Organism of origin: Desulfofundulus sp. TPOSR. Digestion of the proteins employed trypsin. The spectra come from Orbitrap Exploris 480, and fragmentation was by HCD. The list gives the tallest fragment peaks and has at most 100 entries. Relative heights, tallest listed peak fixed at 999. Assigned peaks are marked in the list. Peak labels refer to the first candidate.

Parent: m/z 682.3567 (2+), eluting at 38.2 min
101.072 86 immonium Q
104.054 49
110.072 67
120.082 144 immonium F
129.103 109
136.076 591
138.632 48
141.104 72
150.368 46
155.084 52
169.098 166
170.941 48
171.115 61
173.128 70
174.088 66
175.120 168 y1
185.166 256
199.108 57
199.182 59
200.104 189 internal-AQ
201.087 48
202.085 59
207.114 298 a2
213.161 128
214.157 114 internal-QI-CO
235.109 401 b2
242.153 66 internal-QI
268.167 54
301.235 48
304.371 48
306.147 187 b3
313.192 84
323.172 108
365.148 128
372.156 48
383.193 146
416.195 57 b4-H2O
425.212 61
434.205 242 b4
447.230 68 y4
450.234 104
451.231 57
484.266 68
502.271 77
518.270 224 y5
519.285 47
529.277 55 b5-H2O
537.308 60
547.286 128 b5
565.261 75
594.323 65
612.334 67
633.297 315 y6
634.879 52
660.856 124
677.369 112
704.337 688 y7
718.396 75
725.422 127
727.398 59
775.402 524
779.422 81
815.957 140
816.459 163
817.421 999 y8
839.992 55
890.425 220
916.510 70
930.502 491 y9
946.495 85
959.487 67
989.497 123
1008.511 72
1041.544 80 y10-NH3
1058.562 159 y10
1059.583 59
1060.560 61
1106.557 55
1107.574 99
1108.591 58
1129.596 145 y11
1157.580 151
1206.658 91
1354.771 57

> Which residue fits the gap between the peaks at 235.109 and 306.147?
The residue matching the gap of 71.038 is alanine (A), residue mass 71.037.

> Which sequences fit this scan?
1. SFAQILADATNGR: high, 99%

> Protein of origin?
DNA helicase HerA, contains HAS-barrel and ATPase domains (SAMN02745219_03189, A0A1M6LMF1, Desulfofundulus thermosubterraneus), residues 331 to 343.

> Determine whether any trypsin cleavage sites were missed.
Zero missed sites.